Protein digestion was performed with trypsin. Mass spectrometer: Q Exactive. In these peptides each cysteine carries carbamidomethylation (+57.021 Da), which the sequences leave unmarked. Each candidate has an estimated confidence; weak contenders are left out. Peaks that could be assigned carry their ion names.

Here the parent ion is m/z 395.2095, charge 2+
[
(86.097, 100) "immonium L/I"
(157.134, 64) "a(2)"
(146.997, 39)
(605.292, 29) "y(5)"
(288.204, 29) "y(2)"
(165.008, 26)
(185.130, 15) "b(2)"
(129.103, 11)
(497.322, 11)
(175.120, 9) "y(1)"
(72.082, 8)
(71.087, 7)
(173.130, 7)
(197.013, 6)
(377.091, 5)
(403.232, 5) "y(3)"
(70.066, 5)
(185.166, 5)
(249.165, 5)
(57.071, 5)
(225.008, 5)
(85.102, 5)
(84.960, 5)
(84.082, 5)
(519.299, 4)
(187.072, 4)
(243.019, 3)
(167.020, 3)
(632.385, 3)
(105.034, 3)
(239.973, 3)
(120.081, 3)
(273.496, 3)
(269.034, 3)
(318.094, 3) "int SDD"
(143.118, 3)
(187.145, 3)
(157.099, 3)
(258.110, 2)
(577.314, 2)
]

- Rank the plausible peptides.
  ALSDDLR (90%)

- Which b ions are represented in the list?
  b2.

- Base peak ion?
  m/z 86.097 is due to immonium L/I, that is, the immonium ion of leucine or isoleucine.

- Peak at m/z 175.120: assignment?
  You are looking at y(1) at m/z 175.120, which corresponds to the last residue (R), charge 1+.